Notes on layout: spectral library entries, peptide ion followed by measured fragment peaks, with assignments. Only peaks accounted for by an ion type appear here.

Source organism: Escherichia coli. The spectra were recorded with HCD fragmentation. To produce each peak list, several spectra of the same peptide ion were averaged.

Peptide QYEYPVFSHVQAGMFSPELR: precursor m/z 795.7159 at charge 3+
<peaks>
- (169.134 3322) int(PV-CO)
- (175.120 4006) y1
- (197.129 2936) int(PV)
- (264.135 4591) a2
- (274.120 2456) b2-H2O
- (275.102 4341) b2-NH3
- (288.204 4082) y2
- (292.130 2397) b2
- (403.163 2650) b3-H2O
- (404.146 3353) b3-NH3
- (421.172 2911) b3
- (514.302 2576) y4
- (566.224 2024) b4-H2O
- (568.288 2272) y10 2+
- (601.333 2549) y5
- (667.356 2438) int(PVFSHV)
- (686.344 1859) y12 2+
- (729.860 1499) y13 2+
- (748.401 2911) y6
- (789.713 1838) precursor-H2O 3+
- (803.395 2722) y14 2+
- (901.457 7922) y16 2+
- (936.463 6148) y8
- (982.985 2465) y17 2+
- (996.445 2086) b8-H2O
- (1007.499 6216) y9
- (1118.536 2068) y10-NH3
- (1135.557 9999) y10
- (1234.626 5591) y11
- (1371.689 2724) y12
- (1458.715 2298) y13
- (1605.779 1492) y14
</peaks>
Certainty: 0.99

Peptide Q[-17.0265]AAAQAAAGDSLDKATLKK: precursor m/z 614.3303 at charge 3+
<peaks>
- (129.103 7856) y1-H2O
- (130.087 1341) y1-NH3
- (143.083 2279) int(AA)
- (147.114 2754) y1
- (226.120 2900) a3
- (254.115 4621) b3
- (275.209 1102) y2
- (297.158 3706) a4
- (325.153 5165) b4
- (453.211 2091) b5
- (502.314 1058) y9 2+
- (524.248 2807) b6
- (588.339 2937) y11 2+
- (623.857 4648) y12 2+
- (659.376 6288) y13 2+
- (685.888 933) y14-H2O 2+
- (688.475 1090) y6
- (694.894 9999) y14 2+
- (749.919 1208) y15-H2O 2+
- (750.413 4614) y15-NH3 2+
- (758.924 1809) y15 2+
- (829.955 1249) y17 2+
- (1003.622 940) y9
- (1175.670 1122) y11
</peaks>
Certainty: 0.99

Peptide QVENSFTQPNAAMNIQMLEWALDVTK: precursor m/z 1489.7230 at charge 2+
<peaks>
- (248.161 1211) y2
- (462.257 1971) y4
- (541.225 3046) b5-NH3
- (575.343 1788) y5
- (646.378 2534) y6
- (788.357 1483) b7-H2O
- (789.347 1696) b7-NH3
- (832.458 2945) y7
- (916.417 2070) b8-H2O
- (917.409 1992) b8-NH3
- (934.423 1247) b8
- (961.499 2298) y8
- (1074.584 1743) y9
- (1205.625 1846) y10
- (1333.683 2543) y11
- (1446.758 1319) y12
- (1560.808 2022) y13
- (1691.848 1958) y14
- (1762.891 2123) y15
- (2045.017 9999) y18
- (2156.065 1377) y19-NH3
</peaks>
Certainty: 0.99